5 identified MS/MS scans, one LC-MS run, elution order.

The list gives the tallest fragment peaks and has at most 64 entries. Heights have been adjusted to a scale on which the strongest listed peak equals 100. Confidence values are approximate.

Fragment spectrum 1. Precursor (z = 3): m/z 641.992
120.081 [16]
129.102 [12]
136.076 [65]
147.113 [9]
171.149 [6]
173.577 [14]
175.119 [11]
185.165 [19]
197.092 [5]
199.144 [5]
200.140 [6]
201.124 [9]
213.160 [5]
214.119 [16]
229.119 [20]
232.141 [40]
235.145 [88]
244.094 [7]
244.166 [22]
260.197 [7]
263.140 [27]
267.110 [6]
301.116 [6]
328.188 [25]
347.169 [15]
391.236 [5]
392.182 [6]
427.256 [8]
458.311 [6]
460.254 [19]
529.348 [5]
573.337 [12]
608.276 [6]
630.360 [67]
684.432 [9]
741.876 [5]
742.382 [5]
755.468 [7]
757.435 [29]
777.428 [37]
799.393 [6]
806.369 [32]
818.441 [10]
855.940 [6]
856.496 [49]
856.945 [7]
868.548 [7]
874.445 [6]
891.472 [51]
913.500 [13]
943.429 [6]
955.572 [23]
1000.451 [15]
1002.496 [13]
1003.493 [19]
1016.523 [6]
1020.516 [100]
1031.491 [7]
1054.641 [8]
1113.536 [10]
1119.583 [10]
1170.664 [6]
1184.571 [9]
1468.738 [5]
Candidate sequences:
1. VNIDGGAIALGHPLGASGC(+45.99)R (0.90)
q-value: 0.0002
Neutral mass: 1922.954 Da
Fragment matches:
175.119,y1 +R
806.369,y8
943.429,y9 +H
1000.451,y10 +G
1113.536,y11 +L
1184.571,y12 +A
741.876,y16^2
799.393,y17^2 +D
855.940,y18^2 +I
214.119,b2 +VN
197.092,b2-17
742.382,y16^2 13C
Apparently also in the isolation window: YVENFGLIDGR, charge 2, m/z 641.82; its peaks: y2 232.141, b2 263.140, y3 347.169, b3 392.182, y4 460.254, y5 573.337, y6 630.360, y7 777.428, y8 891.472, y9 1020.516, y10 1119.583

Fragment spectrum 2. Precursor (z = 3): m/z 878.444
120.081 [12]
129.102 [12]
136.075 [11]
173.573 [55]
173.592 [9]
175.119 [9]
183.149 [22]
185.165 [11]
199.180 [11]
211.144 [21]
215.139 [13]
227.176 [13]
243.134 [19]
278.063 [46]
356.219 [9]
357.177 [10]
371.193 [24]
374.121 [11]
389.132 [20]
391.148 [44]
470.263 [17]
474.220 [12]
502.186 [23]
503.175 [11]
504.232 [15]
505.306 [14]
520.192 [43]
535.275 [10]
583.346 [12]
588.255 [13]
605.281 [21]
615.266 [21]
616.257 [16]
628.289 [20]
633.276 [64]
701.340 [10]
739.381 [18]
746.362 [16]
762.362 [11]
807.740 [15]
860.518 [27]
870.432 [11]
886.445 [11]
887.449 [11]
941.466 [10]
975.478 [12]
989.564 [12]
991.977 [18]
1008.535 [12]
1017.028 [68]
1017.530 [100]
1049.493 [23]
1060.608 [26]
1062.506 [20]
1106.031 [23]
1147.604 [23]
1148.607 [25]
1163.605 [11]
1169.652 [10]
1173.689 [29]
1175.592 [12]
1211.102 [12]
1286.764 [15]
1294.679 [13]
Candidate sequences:
1. LVPLLDTGDIIIDGGNSEYRDTTR (0.90)
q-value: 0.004
Neutral mass: 2632.310 Da
Fragment matches:
175.119,y1 +R
628.289,y11^2
991.977,y18^2
1049.493,y19^2 +D
1106.031,y20^2 +L
1211.102,y22^2 +PL
807.740,y22^3
185.165,a2
136.075,imm. Y

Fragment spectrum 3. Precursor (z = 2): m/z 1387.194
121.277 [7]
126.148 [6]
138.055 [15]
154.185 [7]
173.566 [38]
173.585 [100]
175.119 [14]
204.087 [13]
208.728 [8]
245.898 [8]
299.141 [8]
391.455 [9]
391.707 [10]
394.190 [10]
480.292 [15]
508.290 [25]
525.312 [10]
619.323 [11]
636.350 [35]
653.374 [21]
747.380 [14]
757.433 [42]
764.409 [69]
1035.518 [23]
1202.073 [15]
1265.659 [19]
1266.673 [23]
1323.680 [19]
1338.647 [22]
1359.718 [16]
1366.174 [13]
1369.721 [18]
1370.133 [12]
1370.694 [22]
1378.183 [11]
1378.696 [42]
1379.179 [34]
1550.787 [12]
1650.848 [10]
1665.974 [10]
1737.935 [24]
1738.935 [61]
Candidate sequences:
1. VTGLHQQPLC(+45.99)TSVNTIYDNAVQGLR (0.90)
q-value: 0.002
Neutral mass: 2772.373 Da
Fragment matches:
175.119,y1 +R
757.433,y7
1035.518,y9 +YD
1650.848,y15
1202.073,y21^2
508.290,b5
636.350,b6 +Q
764.409,b7 +Q
619.323,b6-17
747.380,b7-17
480.292,a5
1378.183,precursor-18^2
1378.696,precursor-17^2

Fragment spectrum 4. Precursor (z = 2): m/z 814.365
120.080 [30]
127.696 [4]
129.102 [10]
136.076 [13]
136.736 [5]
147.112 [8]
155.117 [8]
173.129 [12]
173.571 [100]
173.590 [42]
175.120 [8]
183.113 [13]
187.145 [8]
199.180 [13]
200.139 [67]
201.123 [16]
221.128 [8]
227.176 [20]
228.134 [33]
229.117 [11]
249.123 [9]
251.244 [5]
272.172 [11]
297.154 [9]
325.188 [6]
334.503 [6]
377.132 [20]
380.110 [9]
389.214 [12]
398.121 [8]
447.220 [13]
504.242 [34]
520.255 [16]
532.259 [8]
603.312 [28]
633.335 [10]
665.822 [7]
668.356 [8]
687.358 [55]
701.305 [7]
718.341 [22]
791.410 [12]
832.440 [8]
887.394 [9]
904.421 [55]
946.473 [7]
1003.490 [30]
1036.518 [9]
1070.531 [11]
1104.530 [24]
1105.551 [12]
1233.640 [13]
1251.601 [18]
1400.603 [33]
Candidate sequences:
1. NIC(+45.99)FTVWDVGGQDK (0.99)
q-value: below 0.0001
Neutral mass: 1626.715 Da
Fragment matches:
147.112,y1 +K
447.220,y4 +GQD
504.242,y5 +G
603.312,y6 +V
718.341,y7 +D
904.421,y8 +W
1003.490,y9 +V
1104.530,y10 +T
1251.601,y11 +F
1400.603,y12 +C(+45.99)
228.134,b2 +NI
377.132,b3 +C(+45.99)
129.102,y1-18
701.305,y7-17
887.394,y8-17
200.139,a2
173.129,internal TV-28
183.113,internal TV-18
201.123,internal TV
221.128,internal FT-28
249.123,internal FT
380.110,internal C(+45.99)FT-18
398.121,internal C(+45.99)FT
120.080,imm. F

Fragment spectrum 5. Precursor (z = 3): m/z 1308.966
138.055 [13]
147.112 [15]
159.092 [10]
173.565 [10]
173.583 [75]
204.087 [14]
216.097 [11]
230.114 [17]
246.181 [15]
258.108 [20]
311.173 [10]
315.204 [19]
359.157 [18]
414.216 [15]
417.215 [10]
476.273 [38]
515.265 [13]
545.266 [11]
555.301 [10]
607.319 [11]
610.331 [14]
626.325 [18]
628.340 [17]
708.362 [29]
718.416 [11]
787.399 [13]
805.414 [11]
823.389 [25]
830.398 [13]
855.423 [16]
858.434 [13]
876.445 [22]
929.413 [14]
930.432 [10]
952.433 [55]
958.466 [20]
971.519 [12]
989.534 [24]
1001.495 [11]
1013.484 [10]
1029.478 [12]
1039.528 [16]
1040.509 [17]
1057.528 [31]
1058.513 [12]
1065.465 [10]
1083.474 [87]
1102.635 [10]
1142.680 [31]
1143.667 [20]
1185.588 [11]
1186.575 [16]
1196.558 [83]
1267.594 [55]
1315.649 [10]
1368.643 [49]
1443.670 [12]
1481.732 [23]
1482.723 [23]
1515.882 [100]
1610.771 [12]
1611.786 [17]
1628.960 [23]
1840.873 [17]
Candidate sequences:
1. WVQTLSDQVQEELQSSQVTQELTALMEDTMTEVK (0.99)
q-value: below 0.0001
Neutral mass: 3923.876 Da
Fragment matches:
147.112,y1 +K
246.181,y2 +V
476.273,y4 +TE
607.319,y5 +M
708.362,y6 +T
823.389,y7 +D
952.433,y8 +E
1083.474,y9 +M
1196.558,y10 +L
1267.594,y11 +A
1368.643,y12 +T
1481.732,y13 +L
1610.771,y14 +E
414.216,b3 +WVQ
515.265,b4 +T
628.340,b5 +L
830.398,b7 +SD
958.466,b8 +Q
1057.528,b9 +V
1185.588,b10 +Q
1443.670,b12 +EE
1065.465,y9-18
610.331,b5-18
1039.528,b9-18
1040.509,b9-17
1840.873,b16-18
216.097,internal QS
230.114,internal QT
258.108,internal QE
359.157,internal TQE
417.215,internal TALM
159.092,imm. W
1611.786,y14 13C

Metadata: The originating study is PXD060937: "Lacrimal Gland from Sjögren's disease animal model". Sample species: Mus musculus. Recorded for this sample: material: lacrimal gland; strain: BALB/c; health: healthy control; time: 38 weeks of age; extract: urea lysate, S-Trap tryptic digest. The digestion used trypsin. Note that the data were acquired on Orbitrap Fusion ETD with HCD fragmentation.